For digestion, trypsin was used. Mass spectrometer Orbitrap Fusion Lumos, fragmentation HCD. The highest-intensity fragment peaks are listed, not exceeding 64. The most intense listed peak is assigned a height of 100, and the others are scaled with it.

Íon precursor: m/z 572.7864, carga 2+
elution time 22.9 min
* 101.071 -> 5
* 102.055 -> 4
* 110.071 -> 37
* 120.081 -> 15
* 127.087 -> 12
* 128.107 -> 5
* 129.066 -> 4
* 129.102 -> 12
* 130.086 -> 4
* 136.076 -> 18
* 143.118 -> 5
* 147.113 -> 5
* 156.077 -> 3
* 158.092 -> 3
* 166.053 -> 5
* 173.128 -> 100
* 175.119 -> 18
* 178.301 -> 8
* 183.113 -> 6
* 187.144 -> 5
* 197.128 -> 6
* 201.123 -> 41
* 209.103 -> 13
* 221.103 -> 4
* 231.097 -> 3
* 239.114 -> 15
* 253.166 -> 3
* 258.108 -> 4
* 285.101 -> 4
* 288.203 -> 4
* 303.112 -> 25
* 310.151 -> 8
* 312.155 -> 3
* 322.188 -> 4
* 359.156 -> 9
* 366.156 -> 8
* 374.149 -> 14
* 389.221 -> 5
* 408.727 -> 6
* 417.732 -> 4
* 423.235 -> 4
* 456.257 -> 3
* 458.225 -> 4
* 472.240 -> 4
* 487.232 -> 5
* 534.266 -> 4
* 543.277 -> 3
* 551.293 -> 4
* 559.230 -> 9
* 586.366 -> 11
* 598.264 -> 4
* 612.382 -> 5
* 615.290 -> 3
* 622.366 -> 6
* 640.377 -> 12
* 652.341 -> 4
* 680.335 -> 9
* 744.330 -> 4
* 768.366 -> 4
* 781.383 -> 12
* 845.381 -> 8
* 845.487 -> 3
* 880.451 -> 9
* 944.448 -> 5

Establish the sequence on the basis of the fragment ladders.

Neutral mass 1143.558 Da (precursor m/z 572.7864, 2+).

y series (read from the C-terminus; start 19.018, water plus a proton):
y1 166.053: +147.035 = M(+15.99)
y2 303.112: +137.059 = H
y3 374.149: +71.037 = A
y4 487.232: +113.083 = L/I
y5 615.290: +128.058 = Q
y6 744.330: +129.040 = E
y7 845.381: +101.051 = T
y8 944.448: +99.067 = V
End of the y ladder to MH+: 200.12 = tentatively L/I + S, or T + V, order unknown

Partial sequence: [200.12 Da]VTEQLAHM[Oxidation]. Read L as L or I.

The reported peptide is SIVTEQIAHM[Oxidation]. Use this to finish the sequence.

- SI: calculated 200.116, observed 200.12
The whole peptide comes to 1143.559 Da, against 1143.558 measured.

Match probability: 99%
Labelled peaks:
y1+: 166.053
y2+: 303.112
y3+: 374.149
y4+: 487.232
y5+: 615.290
y6+: 744.330
y7+: 845.381
y8+: 944.448
b2+: 201.123
y2-CH4SO+: 239.114
y2-H2O+: 285.101
y3-CH4SO+: 310.151
y4-CH4SO+: 423.235
y5-CH4SO+: 551.293
y5-NH3+: 598.264
y6-CH4SO+: 680.335
y7-CH4SO+: 781.383
y8-CH4SO+: 880.451
b2-H2O+: 183.113
a2+: 173.128
internal AH: 209.103
internal TE: 231.097
internal EQ: 258.108
internal IAH: 322.188
internal TEQ: 359.156
internal VTEQ: 458.225
internal TEQI: 472.240
imm(Q): 101.071
imm(E): 102.055
imm(H): 110.071